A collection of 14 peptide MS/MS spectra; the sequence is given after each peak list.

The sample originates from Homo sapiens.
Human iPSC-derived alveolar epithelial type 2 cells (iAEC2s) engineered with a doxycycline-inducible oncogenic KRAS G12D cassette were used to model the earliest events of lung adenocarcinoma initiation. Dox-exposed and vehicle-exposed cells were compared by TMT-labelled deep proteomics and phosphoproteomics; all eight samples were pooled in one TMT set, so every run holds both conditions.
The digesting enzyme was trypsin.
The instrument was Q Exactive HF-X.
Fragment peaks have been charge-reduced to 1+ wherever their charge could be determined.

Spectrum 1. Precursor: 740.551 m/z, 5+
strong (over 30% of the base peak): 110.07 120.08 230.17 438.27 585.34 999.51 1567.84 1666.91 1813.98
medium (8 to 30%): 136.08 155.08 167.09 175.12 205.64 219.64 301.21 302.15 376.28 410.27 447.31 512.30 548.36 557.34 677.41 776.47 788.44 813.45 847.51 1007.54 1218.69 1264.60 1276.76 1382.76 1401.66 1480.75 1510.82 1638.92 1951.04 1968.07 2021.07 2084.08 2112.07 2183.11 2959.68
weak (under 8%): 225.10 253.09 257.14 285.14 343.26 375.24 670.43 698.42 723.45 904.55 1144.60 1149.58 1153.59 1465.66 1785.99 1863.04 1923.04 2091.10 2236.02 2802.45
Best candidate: [TMT6plex]-AHFLDADPGFVHSDGTISHHDM[Oxidation]YDYLHLSR (fairly high, 90%)
Source protein: Platelet-activating factor acetylhydrolase IB subunit alpha1 (PAFAH1B3, Q15102)
Fragment ions:
- y1, 175.12
- y3, 375.24
- y4, 512.30
- y6, 788.44
- y11, 1465.66
- b1, 301.21
- b2, 438.27
- b2(2+), 219.64
- b3, 585.34
- b4, 698.42
- b5, 813.45
- b7, 999.51
- b9, 1153.59
- y9-CH4SO, 1149.58
- y10-CH4SO, 1264.60
- y11-CH4SO, 1401.66
- y19-CH4SO, 2236.02
- a2, 410.27
- a3, 557.34
- a4, 670.43
- PGF internal, 302.15
- imm H, 110.07
- imm F, 120.08
- imm Y, 136.08
- cleaved tag, 230.17

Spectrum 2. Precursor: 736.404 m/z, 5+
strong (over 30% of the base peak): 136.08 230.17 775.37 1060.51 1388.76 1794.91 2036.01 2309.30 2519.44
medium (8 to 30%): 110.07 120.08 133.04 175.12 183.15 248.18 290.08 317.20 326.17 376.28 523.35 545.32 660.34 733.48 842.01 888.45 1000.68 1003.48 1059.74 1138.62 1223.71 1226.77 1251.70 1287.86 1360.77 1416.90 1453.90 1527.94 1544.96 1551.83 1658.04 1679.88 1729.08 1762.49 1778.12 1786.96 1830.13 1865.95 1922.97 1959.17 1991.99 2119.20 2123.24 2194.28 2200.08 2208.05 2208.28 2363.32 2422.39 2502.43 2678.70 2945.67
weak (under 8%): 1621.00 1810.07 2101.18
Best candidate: [TMT6plex]-SLDDDLDGVPLDATEDSK[TMT6plex]K[TMT6plex]NEPIFK[TMT6plex] (high, 99%)
Source protein: U2 snRNP-associated SURP motif-containing protein (U2SURP, O15042)
Fragment ions:
- y1, 376.28
- y2, 523.35
- y4, 733.48
- y9, 1778.12
- y12, 2123.24
- y13, 2194.28
- y14, 2309.30
- y15, 2422.39
- y16, 2519.44
- b1, 317.20
- b3, 545.32
- b4, 660.34
- b5, 775.37
- b6, 888.45
- b7, 1003.48
- b8, 1060.51
- y16-NH3, 2502.43
- y16-NH3(2+), 1251.70
- PLD internal, 326.17
- imm F, 120.08
- cleaved tag, 230.17

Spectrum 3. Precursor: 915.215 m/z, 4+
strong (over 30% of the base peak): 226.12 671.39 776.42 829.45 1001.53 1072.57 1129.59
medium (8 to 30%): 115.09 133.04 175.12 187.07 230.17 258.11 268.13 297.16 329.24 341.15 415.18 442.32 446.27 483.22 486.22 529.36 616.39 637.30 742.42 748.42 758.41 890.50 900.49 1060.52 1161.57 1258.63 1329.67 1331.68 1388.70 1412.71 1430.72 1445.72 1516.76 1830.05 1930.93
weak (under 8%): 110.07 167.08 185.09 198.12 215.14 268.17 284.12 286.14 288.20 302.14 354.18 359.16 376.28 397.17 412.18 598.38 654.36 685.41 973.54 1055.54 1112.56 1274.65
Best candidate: [TMT6plex]-VLSSC[Carbamidomethyl]PQAGEATLLAPSTEAGGGLTC[Carbamidomethyl]ASAPQGTLR (high, 99%)
Source protein: DNA-directed RNA polymerase I subunit RPA34 (POLR1G, O15446)
Fragment ions:
- y1, 175.12
- y2, 288.20
- y4, 446.27
- y6, 671.39
- y7, 742.42
- y8, 829.45
- y9, 900.49
- y10, 1060.52
- y11, 1161.57
- y12, 1274.65
- y13, 1331.68
- y14, 1388.70
- y15, 1445.72
- y16, 1516.76
- y20, 1930.93
- b1, 329.24
- b2, 442.32
- b3, 529.36
- b4, 616.39
- b5, 776.42
- b7, 1001.53
- b8, 1072.57
- b9, 1129.59
- b10, 1258.63
- b11, 1329.67
- b12, 1430.72
- y6-NH3, 654.36
- b4-H2O, 598.38
- b5-H2O, 758.41
- b8-NH3, 1055.54
- b9-NH3, 1112.56
- b12-H2O, 1412.71
- a5, 748.42
- a7, 973.54
- PS-H2O internal, 167.08
- PS internal, 185.09
- GE internal, 187.07
- PQ-CO internal, 198.12
- TL internal, 215.14
- PQ internal, 226.12
- AGE internal, 258.11
- PST-H2O internal, 268.13
- EAT-H2O internal, 284.12
- PST internal, 286.14
- PQA internal, 297.16
- EAT internal, 302.14
- PQAG internal, 354.18
- GEAT internal, 359.16
- PSTE internal, 415.18
- PQAGE internal, 483.22
- PSTEA internal, 486.22
- imm C(cam), 133.04
- cleaved tag, 230.17

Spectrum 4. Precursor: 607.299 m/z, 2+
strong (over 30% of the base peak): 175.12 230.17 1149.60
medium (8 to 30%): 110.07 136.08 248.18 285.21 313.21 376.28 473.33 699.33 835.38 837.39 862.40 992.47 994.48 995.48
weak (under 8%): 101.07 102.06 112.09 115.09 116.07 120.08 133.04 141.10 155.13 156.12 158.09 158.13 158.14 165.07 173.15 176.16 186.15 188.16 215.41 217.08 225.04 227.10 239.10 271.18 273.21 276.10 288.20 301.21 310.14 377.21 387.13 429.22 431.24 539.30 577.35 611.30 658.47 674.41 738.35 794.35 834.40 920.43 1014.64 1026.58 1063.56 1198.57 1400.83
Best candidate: [TMT6plex]-M[Oxidation]PEC[Carbamidomethyl]YIR (fairly high, 95%)
Source protein: U6 snRNA-associated Sm-like protein LSm4 (LSM4, Q9Y4Z0)
Fragment ions:
- y1, 175.12
- y2, 288.20
- y4, 611.30
- y6, 837.39
- b1, 377.21
- y1-NH3, 158.09
- y2-NH3, 271.18
- b3-CH4SO, 539.30
- b4-CH4SO, 699.33
- b5-CH4SO, 862.40
- imm E, 102.06
- imm R-NH3, 112.09
- imm C(cam), 133.04
- imm Y, 136.08
- cleaved tag, 230.17

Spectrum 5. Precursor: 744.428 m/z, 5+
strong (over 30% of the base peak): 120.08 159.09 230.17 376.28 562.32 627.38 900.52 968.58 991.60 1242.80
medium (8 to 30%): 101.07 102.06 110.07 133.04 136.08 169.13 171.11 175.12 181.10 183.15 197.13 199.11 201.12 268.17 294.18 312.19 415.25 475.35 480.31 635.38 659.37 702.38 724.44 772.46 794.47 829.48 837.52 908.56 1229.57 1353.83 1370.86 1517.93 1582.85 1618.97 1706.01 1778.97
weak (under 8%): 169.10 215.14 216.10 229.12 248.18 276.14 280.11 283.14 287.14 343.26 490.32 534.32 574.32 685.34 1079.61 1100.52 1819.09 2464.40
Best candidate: [TMT6plex]-NAFPLGAPTLVTSQATTLSTFQPANK[TMT6plex]LNK[TMT6plex] (high, 99%)
Source protein: Ankyrin repeat and KH domain-containing protein 1 (ANKHD1, Q8IWZ3)
Fragment ions:
- y1, 376.28
- y2, 490.32
- y7, 1242.80
- y8, 1370.86
- y9, 1517.93
- y10, 1618.97
- y11, 1706.01
- y12, 1819.09
- b2, 415.25
- b3, 562.32
- b4, 659.37
- b5, 772.46
- b6, 829.48
- b7, 900.52
- y8-NH3, 1353.83
- a3, 534.32
- AP internal, 169.10
- LG internal, 171.11
- PT-H2O internal, 181.10
- TL-H2O internal, 197.13
- PT internal, 199.11
- VT internal, 201.12
- TL internal, 215.14
- SQ internal, 216.10
- PLG internal, 268.17
- FQ internal, 276.14
- PAN internal, 283.14
- SQA internal, 287.14
- PTL-H2O internal, 294.18
- PTL internal, 312.19
- imm Q, 101.07
- imm F, 120.08
- cleaved tag, 230.17

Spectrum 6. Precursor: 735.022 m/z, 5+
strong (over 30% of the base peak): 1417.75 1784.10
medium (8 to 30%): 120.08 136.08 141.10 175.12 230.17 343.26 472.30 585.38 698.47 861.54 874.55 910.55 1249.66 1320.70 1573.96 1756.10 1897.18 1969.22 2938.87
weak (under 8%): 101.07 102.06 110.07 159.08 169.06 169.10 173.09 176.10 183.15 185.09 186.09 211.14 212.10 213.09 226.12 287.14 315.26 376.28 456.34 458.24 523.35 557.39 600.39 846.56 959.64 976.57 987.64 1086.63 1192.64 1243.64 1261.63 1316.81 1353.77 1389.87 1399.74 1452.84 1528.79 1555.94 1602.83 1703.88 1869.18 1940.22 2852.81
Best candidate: [TMT6plex]-LELLPDPLLRPSPLLATGQPAGSEDLTK[TMT6plex]DR (high, 99%)
Source protein: Nuclear receptor corepressor 2 (NCOR2, Q9Y618)
Fragment ions:
- y1, 175.12
- y5, 861.54
- y6, 976.57
- y8, 1192.64
- y9, 1249.66
- y10, 1320.70
- y11, 1417.75
- y13, 1602.83
- y14, 1703.88
- b1, 343.26
- b2, 472.30
- b3, 585.38
- b4, 698.47
- b6, 910.55
- b10, 1389.87
- b12, 1573.96
- b14, 1784.10
- b15, 1897.18
- y11-H2O, 1399.74
- y12-NH3, 1528.79
- b12-H2O, 1555.94
- a1, 315.26
- a3, 557.39
- a14, 1756.10
- a15, 1869.18
- PA-CO internal, 141.10
- TG internal, 159.08
- PA internal, 169.10
- AT internal, 173.09
- LP-CO internal, 183.15
- PS internal, 185.09
- GQ internal, 186.09
- LP internal, 211.14
- PD internal, 213.09
- QP internal, 226.12
- TGQ internal, 287.14
- imm Q, 101.07
- imm E, 102.06
- cleaved tag, 230.17

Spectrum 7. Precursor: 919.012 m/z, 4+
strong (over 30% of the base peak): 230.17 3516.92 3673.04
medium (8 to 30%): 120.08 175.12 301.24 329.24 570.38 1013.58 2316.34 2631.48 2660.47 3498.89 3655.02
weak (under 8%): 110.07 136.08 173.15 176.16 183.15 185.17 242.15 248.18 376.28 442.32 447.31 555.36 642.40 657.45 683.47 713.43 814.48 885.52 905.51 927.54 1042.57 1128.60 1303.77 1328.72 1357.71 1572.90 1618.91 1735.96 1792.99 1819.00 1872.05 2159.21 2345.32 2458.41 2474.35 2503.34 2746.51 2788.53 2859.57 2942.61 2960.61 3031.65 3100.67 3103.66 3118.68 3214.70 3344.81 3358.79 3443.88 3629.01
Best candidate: [TMT6plex]-VLQLEDDSLDSK[TMT6plex]GK[TMT6plex]ELSDQATASPIVAR (high, 99%)
Source protein: WD repeat-containing protein 44 (WDR44, Q5JSH3)
Fragment ions:
- y1, 175.12
- y5, 555.36
- y6, 642.40
- y7, 713.43
- y8, 814.48
- y9, 885.52
- y10, 1013.58
- y11, 1128.60
- y13, 1328.72
- y16, 1872.05
- y18, 2316.34
- y21, 2631.48
- y22, 2746.51
- y25, 3103.66
- y27, 3344.81
- b1, 329.24
- b2, 442.32
- b3, 570.38
- b4, 683.47
- b6, 927.54
- b7, 1042.57
- b10, 1357.71
- b15, 2345.32
- b16, 2458.41
- b18, 2660.47
- b19, 2788.53
- b20, 2859.57
- b21, 2960.61
- b22, 3031.65
- b23, 3118.68
- y26-NH3, 3214.70
- b21-H2O, 2942.61
- b23-H2O, 3100.67
- a1, 301.24
- precursor, 3673.04
- LQ internal, 242.15
- cleaved tag, 230.17

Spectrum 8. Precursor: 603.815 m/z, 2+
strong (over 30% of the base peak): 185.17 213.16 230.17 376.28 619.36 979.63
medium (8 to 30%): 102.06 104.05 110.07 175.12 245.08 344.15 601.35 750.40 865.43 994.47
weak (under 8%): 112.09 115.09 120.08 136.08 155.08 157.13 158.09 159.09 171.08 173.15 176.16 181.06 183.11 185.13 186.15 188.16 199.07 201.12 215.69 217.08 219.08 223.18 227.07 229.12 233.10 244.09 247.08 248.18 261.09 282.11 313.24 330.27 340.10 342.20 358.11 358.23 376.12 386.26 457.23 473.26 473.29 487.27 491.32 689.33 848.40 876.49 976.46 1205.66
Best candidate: [Acetyl]-LSVDMENK[TMT6plex] (fairly high, 95%)
Source protein: Sterile alpha motif domain-containing protein 13 (SAMD13, Q5VXD3)
Fragment ions:
- y1, 376.28
- y3, 619.36
- y4, 750.40
- y5, 865.43
- b3, 342.20
- b4, 457.23
- y2-NH3, 473.29
- y3-H2O, 601.35
- y5-NH3, 848.40
- DME-H2O internal, 358.11
- DME internal, 376.12
- imm E, 102.06
- imm M, 104.05
- cleaved tag, 230.17

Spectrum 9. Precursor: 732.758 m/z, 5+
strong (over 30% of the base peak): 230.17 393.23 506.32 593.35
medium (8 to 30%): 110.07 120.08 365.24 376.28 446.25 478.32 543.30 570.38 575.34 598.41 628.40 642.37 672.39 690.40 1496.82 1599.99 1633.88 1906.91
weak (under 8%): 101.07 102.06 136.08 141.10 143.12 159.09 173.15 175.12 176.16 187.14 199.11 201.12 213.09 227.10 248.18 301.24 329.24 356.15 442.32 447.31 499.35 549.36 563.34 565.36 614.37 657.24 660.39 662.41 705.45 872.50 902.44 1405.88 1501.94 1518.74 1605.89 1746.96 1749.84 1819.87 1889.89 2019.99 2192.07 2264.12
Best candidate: [TMT6plex]-TDPVPEEGEDVAATISATETLSEEEQEELRR (fairly high, 90%)
Source protein: Tumor protein D52 (TPD52, P55327)
Fragment ions:
- y1, 175.12
- y12, 1518.74
- y15, 1819.87
- y16, 1906.91
- y17, 2019.99
- y19, 2192.07
- b2, 446.25
- b3, 543.30
- b4, 642.37
- y16-NH3, 1889.89
- a4, 614.37
- imm Q, 101.07
- imm E, 102.06
- cleaved tag, 230.17

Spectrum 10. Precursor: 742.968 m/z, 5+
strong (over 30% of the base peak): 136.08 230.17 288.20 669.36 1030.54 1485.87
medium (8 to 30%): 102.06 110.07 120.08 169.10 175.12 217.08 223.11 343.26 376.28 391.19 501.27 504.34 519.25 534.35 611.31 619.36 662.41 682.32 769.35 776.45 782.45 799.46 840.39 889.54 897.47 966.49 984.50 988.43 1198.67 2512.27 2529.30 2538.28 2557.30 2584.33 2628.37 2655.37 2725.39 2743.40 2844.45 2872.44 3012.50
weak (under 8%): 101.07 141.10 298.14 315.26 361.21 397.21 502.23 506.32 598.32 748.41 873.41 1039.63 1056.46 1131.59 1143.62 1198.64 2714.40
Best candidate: [TMT6plex]-MYSFDDVLEEGK[TMT6plex]RPPTMTVSEASYQSER (fairly high, 90%)
Source protein: LIM domain only protein 7 (LMO7, Q8WWI1)
Fragment ions:
- y1, 175.12
- y3, 391.19
- y4, 519.25
- y5, 682.32
- y6, 769.35
- y7, 840.39
- y9, 1056.46
- b1, 361.21
- b3, 611.31
- b5, 873.41
- b6, 988.43
- b19, 2655.37
- y4-NH3, 502.23
- b18-H2O, 2538.28
- b20-NH3, 2725.39
- b23-NH3, 3012.50
- imm Q, 101.07
- imm E, 102.06
- imm F, 120.08
- imm Y, 136.08
- cleaved tag, 230.17

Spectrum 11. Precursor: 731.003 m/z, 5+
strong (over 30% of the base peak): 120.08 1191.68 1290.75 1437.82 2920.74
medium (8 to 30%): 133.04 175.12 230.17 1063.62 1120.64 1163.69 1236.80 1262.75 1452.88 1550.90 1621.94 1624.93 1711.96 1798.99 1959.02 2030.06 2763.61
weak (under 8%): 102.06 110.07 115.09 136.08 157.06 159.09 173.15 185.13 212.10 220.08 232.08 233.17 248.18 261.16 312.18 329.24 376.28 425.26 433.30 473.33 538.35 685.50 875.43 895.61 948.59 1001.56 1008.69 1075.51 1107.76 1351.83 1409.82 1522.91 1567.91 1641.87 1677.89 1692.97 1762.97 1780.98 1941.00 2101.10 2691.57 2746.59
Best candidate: [TMT6plex]-VK[TMT6plex]FDDGAVFLAAC[Carbamidomethyl]SSGDTDEVLK[TMT6plex]LLHR (high, 99%)
Source protein: Protein phosphatase 1 regulatory subunit 12A (PPP1R12A, O14974)
Fragment ions:
- y1, 175.12
- y2, 312.18
- y3, 425.26
- y4, 538.35
- y5, 895.61
- y6, 1008.69
- y7, 1107.76
- y8, 1236.80
- y9, 1351.83
- y10, 1452.88
- y11, 1567.91
- y12, 1624.93
- y13, 1711.96
- y14, 1798.99
- y15, 1959.02
- y16, 2030.06
- y17, 2101.10
- b1, 329.24
- b4, 948.59
- b5, 1063.62
- b6, 1120.64
- b7, 1191.68
- b8, 1290.75
- b9, 1437.82
- b10, 1550.90
- b11, 1621.94
- b12, 1692.97
- y4-NH3(2+), 261.16
- y14-H2O, 1780.98
- y15-H2O, 1941.00
- a7, 1163.69
- a8, 1262.75
- a9, 1409.82
- a10, 1522.91
- LA internal, 185.13
- AC[Carbamidomethyl] internal, 232.08
- imm E, 102.06
- imm H, 110.07
- imm F, 120.08
- imm C(cam), 133.04
- cleaved tag, 230.17

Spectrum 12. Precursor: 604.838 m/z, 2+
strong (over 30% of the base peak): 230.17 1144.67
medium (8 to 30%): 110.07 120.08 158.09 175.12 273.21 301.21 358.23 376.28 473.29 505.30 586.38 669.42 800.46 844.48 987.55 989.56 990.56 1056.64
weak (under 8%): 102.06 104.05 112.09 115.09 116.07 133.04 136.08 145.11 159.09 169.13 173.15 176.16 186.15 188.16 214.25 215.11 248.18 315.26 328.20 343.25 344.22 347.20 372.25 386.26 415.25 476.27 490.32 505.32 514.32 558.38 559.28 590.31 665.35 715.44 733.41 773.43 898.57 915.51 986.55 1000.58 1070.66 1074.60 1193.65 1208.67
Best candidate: [TMT6plex]-AATLM[Oxidation]MLGR (high, 99%)
Source protein: DnaJ homolog subfamily C member 7 (DNAJC7, Q99615)
Fragment ions:
- y1, 175.12
- y4, 476.27
- b1, 301.21
- b2, 372.25
- b3, 473.29
- b4, 586.38
- b5, 733.41
- y1-NH3, 158.09
- y2-NH3, 215.11
- y3-NH3, 328.20
- y7-CH4SO, 773.43
- y8-CH4SO, 844.48
- b5-CH4SO, 669.42
- b6-CH4SO, 800.46
- a1, 273.21
- a4, 558.38
- precursor, 1208.67
- imm M, 104.05
- imm R-NH3, 112.09
- cleaved tag, 230.17

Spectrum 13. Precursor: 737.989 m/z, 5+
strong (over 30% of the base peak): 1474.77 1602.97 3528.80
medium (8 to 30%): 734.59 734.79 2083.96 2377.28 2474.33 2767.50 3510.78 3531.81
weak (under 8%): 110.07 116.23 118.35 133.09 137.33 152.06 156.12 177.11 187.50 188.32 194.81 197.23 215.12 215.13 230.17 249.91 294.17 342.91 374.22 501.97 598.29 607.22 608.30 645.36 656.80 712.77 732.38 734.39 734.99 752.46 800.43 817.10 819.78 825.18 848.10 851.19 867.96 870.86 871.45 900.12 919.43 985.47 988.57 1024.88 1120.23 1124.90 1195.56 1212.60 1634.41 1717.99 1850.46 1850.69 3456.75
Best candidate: [TMT6plex]-GSQNSSEHRPPASSTSEDVK[TMT6plex]ASPSSANK[TMT6plex]R (fairly high, 90%)
Source protein: Zinc finger protein 609 (ZNF609, O15014)
Fragment ions:
- y7, 988.57
- y10(2+), 752.46
- y10(3+), 501.97
- y11, 1602.97
- y12, 1717.99
- y14(3+), 645.36
- y19, 2377.28
- y20, 2474.33
- y22, 2767.50
- b2, 374.22
- b7, 919.43
- b9, 1212.60
- b18, 2083.96
- b22(3+), 900.12
- b9-NH3, 1195.56
- b9-NH3(2+), 598.29
- precursor-H2O(5+), 734.39
- precursor-NH3(5+), 734.59
- imm H, 110.07
- cleaved tag, 230.17
- precursor-NH3(5+)+i, 734.79
- precursor-NH3(5+)+2i, 734.99

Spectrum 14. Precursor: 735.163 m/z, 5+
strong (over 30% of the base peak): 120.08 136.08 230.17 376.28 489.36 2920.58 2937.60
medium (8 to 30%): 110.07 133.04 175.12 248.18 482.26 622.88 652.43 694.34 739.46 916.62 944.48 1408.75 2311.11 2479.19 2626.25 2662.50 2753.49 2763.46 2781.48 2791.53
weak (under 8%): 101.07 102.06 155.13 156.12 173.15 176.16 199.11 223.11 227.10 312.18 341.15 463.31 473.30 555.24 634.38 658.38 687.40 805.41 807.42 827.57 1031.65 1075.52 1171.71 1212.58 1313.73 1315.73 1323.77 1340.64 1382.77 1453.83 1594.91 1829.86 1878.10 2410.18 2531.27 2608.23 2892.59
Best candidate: [TMT6plex]-HDPDLHMHQGYDK[TMT6plex]YDVSEFC[Carbamidomethyl]SYIK[TMT6plex] (high, 99%)
Source protein: Cell division cycle-associated protein 2 (CDCA2, Q69YH5)
Fragment ions:
- y1, 376.28
- y2, 489.36
- y3, 652.43
- y4, 739.46
- b2, 482.26
- b4, 694.34
- b5, 807.42
- b6, 944.48
- b7, 1075.52
- b8, 1212.58
- b9, 1340.64
- b15, 2311.11
- b16, 2410.18
- b18, 2626.25
- b17-H2O, 2479.19
- b18-H2O, 2608.23
- imm Q, 101.07
- imm E, 102.06
- imm H, 110.07
- imm F, 120.08
- imm C(cam), 133.04
- imm Y, 136.08
- cleaved tag, 230.17